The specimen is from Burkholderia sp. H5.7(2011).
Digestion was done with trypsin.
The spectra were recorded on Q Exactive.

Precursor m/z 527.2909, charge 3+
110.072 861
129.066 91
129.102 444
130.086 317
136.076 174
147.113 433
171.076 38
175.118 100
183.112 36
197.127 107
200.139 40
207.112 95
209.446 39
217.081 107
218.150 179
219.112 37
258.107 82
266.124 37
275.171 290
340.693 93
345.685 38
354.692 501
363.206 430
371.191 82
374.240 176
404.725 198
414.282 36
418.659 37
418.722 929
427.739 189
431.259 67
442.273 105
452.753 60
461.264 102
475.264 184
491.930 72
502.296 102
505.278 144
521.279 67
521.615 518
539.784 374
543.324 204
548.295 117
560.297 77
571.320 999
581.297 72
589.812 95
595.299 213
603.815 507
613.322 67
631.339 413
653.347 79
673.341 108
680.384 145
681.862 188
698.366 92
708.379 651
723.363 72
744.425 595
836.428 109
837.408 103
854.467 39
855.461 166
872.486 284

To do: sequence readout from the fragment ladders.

At charge 3+, a precursor m/z of 527.2909 gives a neutral mass of 1578.851 Da.

From a start of water plus a proton (19.018), the y ions read from the C-terminal end:
y1 147.113: +128.095 = K
y2 218.150: +71.037 = A
y3 275.171: +57.021 = G
y4 374.240: +99.069 = V
y5 502.296: +128.056 = Q
y6 631.339: +129.043 = E
y7 744.425: +113.086 = L/I
y8 872.486: +128.061 = Q
The gap from the last y ion to the whole peptide (MH+) is 707.37, which corresponds to a gap, left open

The b ions, taken from the N-terminus, build up from a proton (1.007):
b ion 442.273: +441.266 = a gap, left open
b ion 571.320: +129.047 = E
b ion 708.379: +137.059 = H
b ion 836.428: +128.049 = Q

Together the steps give {441.266}EHQLEQVGAK, with each open stretch written as its mass. L stands for leucine or isoleucine, which have the same mass.

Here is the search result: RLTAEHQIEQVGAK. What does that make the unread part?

- RLTA: calculated 441.270, observed 441.266
The peptide's calculated mass is 1578.848 Da.

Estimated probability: 99%
Interpreted peaks: 110.072 -> immonium H, 129.066 -> int GA, 129.102 -> y1-H2O, 130.086 -> y1-NH3, 147.113 -> y1, 200.139 -> y2-H2O, 218.150 -> y2, 258.107 -> int EQ, 266.124 -> int HQ, 275.171 -> y3, 345.685 -> b6-H2O²⁺, 354.692 -> b6²⁺, 371.191 -> int QIE, 374.240 -> y4, 414.282 -> a4, 418.722 -> b7²⁺, 427.739 -> y8-H2O²⁺, 442.273 -> b4, 475.264 -> b8²⁺, 502.296 -> y5, 505.278 -> y9²⁺, 521.279 -> prec-H2O³⁺, 521.615 -> prec-NH3³⁺, 539.784 -> b9²⁺, 543.324 -> a5, 571.320 -> b5, 595.299 -> b10-NH3²⁺, 603.815 -> b10²⁺, 613.322 -> y6-H2O, 631.339 -> y6, 653.347 -> b11²⁺, 673.341 -> b12-NH3²⁺, 680.384 -> a6, 681.862 -> b12²⁺, 708.379 -> b6, 744.425 -> y7, 836.428 -> b7, 854.467 -> y8-H2O, 855.461 -> y8-NH3, 872.486 -> y8